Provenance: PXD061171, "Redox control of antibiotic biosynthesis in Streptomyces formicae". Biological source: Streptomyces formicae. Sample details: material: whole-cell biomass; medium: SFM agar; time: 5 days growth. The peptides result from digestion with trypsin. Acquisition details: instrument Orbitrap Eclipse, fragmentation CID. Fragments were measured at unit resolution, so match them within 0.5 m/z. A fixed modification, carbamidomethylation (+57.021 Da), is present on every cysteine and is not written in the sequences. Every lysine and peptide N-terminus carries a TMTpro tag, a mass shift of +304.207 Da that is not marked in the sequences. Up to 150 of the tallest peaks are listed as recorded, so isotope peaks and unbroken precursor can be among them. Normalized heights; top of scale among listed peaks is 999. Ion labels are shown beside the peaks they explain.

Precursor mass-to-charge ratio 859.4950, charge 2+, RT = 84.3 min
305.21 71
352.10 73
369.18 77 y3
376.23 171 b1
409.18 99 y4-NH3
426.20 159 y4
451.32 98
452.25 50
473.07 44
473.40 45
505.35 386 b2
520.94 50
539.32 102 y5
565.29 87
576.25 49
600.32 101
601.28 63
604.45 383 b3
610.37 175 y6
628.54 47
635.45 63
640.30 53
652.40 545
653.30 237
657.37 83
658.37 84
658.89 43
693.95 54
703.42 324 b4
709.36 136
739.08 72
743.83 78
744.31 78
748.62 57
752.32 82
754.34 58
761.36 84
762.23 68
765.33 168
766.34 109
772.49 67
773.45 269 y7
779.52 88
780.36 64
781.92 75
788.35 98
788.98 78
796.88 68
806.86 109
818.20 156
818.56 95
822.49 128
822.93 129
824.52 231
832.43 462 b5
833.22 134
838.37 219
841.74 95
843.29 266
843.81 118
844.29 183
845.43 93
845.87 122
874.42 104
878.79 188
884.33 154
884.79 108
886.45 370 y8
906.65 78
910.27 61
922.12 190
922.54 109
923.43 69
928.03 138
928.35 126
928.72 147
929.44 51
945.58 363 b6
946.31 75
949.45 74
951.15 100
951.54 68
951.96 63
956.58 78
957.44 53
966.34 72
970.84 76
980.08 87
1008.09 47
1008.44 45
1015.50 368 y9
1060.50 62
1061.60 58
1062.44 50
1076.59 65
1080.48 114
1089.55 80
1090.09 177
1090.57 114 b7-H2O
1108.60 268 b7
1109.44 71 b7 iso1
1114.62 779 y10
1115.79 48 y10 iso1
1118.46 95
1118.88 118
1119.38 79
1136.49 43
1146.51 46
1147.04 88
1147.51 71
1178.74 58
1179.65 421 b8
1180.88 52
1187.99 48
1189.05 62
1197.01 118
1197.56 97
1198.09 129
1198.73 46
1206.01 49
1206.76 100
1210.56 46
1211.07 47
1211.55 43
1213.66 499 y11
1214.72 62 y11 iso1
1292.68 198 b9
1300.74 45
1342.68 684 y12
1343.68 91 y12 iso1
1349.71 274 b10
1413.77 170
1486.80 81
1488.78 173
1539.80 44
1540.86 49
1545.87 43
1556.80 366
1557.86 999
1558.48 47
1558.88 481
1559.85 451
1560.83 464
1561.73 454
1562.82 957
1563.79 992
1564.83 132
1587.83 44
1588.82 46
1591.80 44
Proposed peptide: AEVVELYALGPPR
Match probability: 99%
Alternatives: none
PTMs: only the fixed ones
Theoretical neutral mass: 1716.9735 Da
Intensity explained: 31%
Species: Streptomyces formicae